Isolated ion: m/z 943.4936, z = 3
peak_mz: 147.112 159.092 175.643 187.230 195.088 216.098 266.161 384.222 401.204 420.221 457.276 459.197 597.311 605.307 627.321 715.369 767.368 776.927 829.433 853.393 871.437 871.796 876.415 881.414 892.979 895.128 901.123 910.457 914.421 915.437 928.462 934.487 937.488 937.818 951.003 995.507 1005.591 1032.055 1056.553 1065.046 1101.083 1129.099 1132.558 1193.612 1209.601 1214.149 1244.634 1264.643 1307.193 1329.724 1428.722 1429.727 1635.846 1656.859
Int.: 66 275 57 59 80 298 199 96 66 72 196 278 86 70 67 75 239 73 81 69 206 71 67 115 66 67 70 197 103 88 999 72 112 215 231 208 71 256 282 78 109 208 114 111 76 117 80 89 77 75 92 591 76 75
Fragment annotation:
- 147.112: y1
- 627.321: y6
- 871.437: y8
- 928.462: y9
- 1056.553: y10
- 1193.612: y11
- 597.311: y11^2+
- 1264.643: y12
- 1032.055: y19^2+
- 1129.099: y21^2+
- 1214.149: y23^2+
- 1307.193: y24^2+
- 871.796: y24^3+
- 216.098: b2
- 459.197: b4
- 853.393: b8
- 1209.601: b11
- 605.307: b11^2+
- 1635.846: b15
- 951.003: b17^2+
- 1244.634: b23^2+
- 266.161: y2-H2O
- 910.457: y9-H2O
- 937.488: parent-H2O^3+
- 937.818: parent-NH3^3+
- 195.088: int(GH)
- 159.092: imm. W
Sequence: TNWGIGHSIKDILEAHKGPFTGQGHK
Match confidence: 99%
Competing matches: none
Modified residues: none
Chemical formula: C127H194N38O36
Calculated mass: 2827.4518 Da
Error: +2.5 ppm
Intensity explained: 61%
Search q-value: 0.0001
Observed mass: 2827.459 Da

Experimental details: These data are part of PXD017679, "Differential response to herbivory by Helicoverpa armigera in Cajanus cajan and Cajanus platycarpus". The specimen is from Cajanus cajan. Leaf proteomes of pod borer susceptible Cajanus cajan and resistant wild relative Cajanus platycarpus are compared after Helicoverpa armigera herbivory. The design likely includes control and herbivore-fed leaves at time points such as 96 h. The digestion used trypsin. Instrument for these spectra: Q Exactive HF.